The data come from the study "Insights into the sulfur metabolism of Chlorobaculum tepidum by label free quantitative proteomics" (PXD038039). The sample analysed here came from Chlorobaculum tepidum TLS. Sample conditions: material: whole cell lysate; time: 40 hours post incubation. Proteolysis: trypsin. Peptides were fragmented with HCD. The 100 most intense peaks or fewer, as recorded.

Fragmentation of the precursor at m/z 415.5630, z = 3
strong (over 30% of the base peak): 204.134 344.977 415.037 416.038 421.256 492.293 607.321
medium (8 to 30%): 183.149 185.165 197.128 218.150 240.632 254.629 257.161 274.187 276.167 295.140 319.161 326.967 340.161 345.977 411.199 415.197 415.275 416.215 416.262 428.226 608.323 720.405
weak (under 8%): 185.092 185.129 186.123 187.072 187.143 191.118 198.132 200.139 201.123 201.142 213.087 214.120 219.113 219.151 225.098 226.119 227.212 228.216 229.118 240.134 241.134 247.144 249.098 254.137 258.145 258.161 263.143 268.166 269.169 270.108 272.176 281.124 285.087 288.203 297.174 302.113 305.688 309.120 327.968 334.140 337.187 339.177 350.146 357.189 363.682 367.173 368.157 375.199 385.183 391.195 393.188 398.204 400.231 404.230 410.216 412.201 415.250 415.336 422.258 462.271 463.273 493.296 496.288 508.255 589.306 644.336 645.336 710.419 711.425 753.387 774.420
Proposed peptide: AKGNGPLDAFVR [0.99]
Formula: C55H89N17O16
Intensity explained: 31%
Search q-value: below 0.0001
Protein: 2-isopropylmalate synthase (leuA-2, Q8KAP9)
Residues: 482-493
Organism: Chlorobaculum tepidum
Peak labels: 200.139 is b2, 240.134 is b3-NH3, 254.137 is b6-H2O^2, 254.629 is b6-NH3^2, 257.161 is b3, 263.143 is b6^2, 268.166 is int. GPL, 274.187 is y2, 334.140 is int. DAF, 357.189 is int. KGNG, 400.231 is y7-H2O^2, 404.230 is y3-NH3, 410.216 is b5-H2O, 411.199 is b5-NH3, 412.201 is b5-NH3 M+1, 421.256 is y3, 422.258 is y3 M+1, 428.226 is b5, 492.293 is y4, 493.296 is y4 M+1, 508.255 is b6-NH3, 589.306 is y5-H2O, 607.321 is y5, 608.323 is y5 M+1, 720.405 is y6, 753.387 is b8